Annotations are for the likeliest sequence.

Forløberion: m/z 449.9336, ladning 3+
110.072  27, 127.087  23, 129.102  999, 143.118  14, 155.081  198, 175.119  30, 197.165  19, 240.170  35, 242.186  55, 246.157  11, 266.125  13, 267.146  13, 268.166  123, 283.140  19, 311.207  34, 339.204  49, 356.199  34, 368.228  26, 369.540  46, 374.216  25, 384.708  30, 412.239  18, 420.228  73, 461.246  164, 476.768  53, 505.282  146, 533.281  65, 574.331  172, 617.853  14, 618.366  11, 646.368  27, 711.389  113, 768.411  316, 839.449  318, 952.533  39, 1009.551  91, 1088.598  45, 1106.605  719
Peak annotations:
175.119	y1 +R
246.157	y2 +A
374.216	y3 +Q
461.246	y4 +S
574.331	y5 +L
711.389	y6 +H
356.199	y6^2
768.411	y7 +G
384.708	y7^2
839.449	y8 +A
420.228	y8^2
952.533	y9 +I
476.768	y9^2
1009.551	y10 +G
505.282	y10^2
1106.605	y11 +P
369.540	y11^3
617.853	y12^2 +K
412.239	y12^3
242.186	b2 +IK
1088.598	y11-H2O
127.087	int PG-CO
155.081	int PG
266.125	int AGH
268.166	int PGI
339.204	int PGIA
533.281	int PGIAGH
110.072	imm. H
Matches:
1) IKPGIAGHLSQAR (very high)
Mods: none; Chemical formula: C59H102N20O16; Calculated mass: 1346.7783 Da; Precursor mass error: +0.5 ppm; Share of listed intensity explained: 72%; Cleavages seen: 12 of 12; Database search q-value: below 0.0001; Organism: Sordaria macrospora; Neutral mass: 1346.779 Da

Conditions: Biological source: Sordaria macrospora. The sample: strain: R19027 (wild type); genotype: wild type; genome: PRJNA391581; material: mycelium; time: 7 days; medium: BMM liquid medium; method: trypsin digestion, pH 8. The digesting enzyme was trypsin.